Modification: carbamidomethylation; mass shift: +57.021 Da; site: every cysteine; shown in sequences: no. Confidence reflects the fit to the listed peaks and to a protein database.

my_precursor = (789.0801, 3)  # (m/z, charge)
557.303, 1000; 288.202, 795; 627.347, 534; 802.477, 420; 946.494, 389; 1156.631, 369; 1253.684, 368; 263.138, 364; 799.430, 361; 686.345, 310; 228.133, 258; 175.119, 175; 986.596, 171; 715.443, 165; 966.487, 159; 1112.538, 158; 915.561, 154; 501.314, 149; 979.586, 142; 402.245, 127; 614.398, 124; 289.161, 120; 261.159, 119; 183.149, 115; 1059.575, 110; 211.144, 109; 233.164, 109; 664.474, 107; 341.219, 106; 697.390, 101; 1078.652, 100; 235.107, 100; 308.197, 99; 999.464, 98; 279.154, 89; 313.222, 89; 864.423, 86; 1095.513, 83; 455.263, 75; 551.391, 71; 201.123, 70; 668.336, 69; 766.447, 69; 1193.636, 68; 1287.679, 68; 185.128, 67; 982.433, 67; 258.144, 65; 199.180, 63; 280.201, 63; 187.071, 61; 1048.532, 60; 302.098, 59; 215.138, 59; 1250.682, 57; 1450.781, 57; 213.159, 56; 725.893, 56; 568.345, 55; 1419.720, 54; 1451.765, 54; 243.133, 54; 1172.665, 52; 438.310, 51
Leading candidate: GGLIFNSYM[Oxidation]LPPLFLEPGDLR [0.99]
Modifications: oxidation on M9; Elemental formula: C111H169N25O30S; Monoisotopic mass: 2364.2188 Da; Precursor error: -0.1 ppm; Matched intensity: 64%; Bond coverage: 12 of 20; Protein match: Cytochrome c oxidase subunit 2 (MT-CO2, P00403); Precursor neutral mass: 2364.218 Da
Assignments: 175.119 (y1); 288.202 (y2); 557.303 (y5); 279.154 (y5++); 686.345 (y6); 799.430 (y7); 946.494 (y8); 1059.575 (y9); 1156.631 (y10); 1253.684 (y11); 627.347 (y11++); 228.133 (b3); 341.219 (b4); 999.464 (b9); 1112.538 (b10); 1419.720 (b13); 668.336 (y6-H2O); 982.433 (b9-NH3); 1095.513 (b10-NH3); 313.222 (a4); 183.149 (int LP-CO); 211.144 (int LP); 215.138 (int LE-CO); 233.164 (int IF-CO); 243.133 (int LE); 261.159 (int IF); 308.197 (int LPP); 455.263 (int PPLF); 568.345 (int PPLFL); 697.390 (int PPLFLE)

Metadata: Organism of origin: Homo sapiens. Sample details: material: colon mucosal biopsy (sigmoid colon); clinical group: healthy; treatment: RNAlater; time: 0 min before stabilization; method: label-free nanoLC-MS/MS, Q Exactive Plus, positive HCD. Note that fragmentation was by HCD.